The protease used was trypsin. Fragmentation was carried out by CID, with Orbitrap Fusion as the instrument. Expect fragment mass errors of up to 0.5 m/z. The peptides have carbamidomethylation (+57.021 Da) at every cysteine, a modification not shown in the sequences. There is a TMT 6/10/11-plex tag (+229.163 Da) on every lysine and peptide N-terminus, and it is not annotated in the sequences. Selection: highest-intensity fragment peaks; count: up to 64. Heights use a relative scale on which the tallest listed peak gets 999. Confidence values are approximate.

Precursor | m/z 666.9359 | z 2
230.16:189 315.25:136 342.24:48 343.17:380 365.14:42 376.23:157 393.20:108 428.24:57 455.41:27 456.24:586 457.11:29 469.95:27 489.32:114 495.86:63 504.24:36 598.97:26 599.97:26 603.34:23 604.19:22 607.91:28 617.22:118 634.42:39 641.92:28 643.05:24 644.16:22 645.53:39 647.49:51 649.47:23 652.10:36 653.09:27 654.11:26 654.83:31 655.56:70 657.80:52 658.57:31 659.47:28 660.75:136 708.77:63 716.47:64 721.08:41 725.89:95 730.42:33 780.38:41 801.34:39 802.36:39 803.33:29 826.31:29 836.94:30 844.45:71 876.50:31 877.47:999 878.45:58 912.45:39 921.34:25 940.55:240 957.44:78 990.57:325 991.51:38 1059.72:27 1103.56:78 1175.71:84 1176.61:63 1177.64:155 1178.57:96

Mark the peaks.
877.47 is y5 | 456.24 is b2 | 343.17 is b1 | 990.57 is y6 | 940.55 is b6-NH3 | 376.23 is y1 | 315.25 is a1 | 617.22 is y3 | 489.32 is y2 | 957.44 is b6 | 844.45 is b5 | 716.47 is b4 | 495.86 is y6++ | 878.45 is y5 isotope | 428.24 is a2 | 780.38 is y4 | 991.51 is y6 isotope | 457.11 is b2 isotope

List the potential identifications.
1) ILPYQLK	99%

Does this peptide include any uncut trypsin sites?
None.

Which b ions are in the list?
b1, b2, b4, b5 and b6.

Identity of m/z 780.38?
m/z 780.38 = y4; the last 4 residues (YQLK), charge 1+.